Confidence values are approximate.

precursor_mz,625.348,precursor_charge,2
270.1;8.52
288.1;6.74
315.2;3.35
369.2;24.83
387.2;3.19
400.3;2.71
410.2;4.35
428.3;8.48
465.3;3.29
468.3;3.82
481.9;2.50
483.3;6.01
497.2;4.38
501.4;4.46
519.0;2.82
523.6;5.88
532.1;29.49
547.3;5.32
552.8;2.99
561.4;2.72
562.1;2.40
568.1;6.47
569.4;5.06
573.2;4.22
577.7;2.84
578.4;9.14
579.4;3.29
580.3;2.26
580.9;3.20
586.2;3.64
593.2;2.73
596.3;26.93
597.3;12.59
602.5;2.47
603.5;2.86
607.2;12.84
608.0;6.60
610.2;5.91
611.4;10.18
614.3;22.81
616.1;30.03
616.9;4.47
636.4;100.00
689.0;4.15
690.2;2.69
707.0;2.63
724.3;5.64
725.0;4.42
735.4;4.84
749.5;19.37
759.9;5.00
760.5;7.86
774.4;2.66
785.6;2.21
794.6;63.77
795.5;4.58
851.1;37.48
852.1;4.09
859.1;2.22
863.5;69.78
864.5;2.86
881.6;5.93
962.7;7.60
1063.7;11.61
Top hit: SVTVNIPAVAAHA
Chance of being right: 99%
Molecular formula: C55H92N16O17 | Intensity explained: 54% | Bond coverage: 7 of 12 | Measured neutral mass: 1248.681 Da
Fragment matches: 270.1 b_3-H2O or y_6^2+ | 288.1 b_3 | 369.2 y_4 | 387.2 b_4 | 468.3 y_5 | 483.3 b_5-H2O | 501.4 b_5 | 532.1 y_11^2+ | 596.3 b_6-H2O | 614.3 b_6 | 616.1 precursor-H2O^2+ | 636.4 y_7 | 749.5 y_8 | 863.5 y_9 | 881.6 b_9 | 1063.7 y_11

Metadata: The sample: organism: groundwater microbial community; material: filtered groundwater biomass; setting: high-CO2 cold-water geyser groundwater; extract: SDS protein extract, in-gel tryptic digest. Enzyme: trypsin. The instrument was LTQ Orbitrap Elite, and the fragmentation method was CID. Fragment tolerance: 0.5 m/z.